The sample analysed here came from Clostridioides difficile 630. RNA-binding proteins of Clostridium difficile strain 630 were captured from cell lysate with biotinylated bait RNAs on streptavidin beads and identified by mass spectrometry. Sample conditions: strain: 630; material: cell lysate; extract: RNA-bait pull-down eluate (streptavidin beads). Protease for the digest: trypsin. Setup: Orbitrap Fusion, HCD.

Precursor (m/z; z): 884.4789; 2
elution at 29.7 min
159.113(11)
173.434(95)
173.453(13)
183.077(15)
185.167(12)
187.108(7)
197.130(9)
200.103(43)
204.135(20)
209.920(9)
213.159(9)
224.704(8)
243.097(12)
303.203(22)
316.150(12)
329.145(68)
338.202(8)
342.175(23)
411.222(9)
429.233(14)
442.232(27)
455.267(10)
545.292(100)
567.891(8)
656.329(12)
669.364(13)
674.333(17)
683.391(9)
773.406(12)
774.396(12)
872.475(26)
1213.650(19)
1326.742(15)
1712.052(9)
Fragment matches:
y5 545.292
b3 329.145
b2 200.103
b4 442.232
y8 872.475
INN internal 342.175
y3 303.203
y2 204.135
y11 1213.650
y6 674.333
b2-17 183.077
y12 1326.742
b6 669.364
y6-18 656.329
EP(+15.99) internal 243.097
IV-28 internal 185.167
y7 773.406
IV internal 213.159
y2-17 187.108
ID: AQELINNIVVEP(+15.99)EVGK
Confidence: 0.75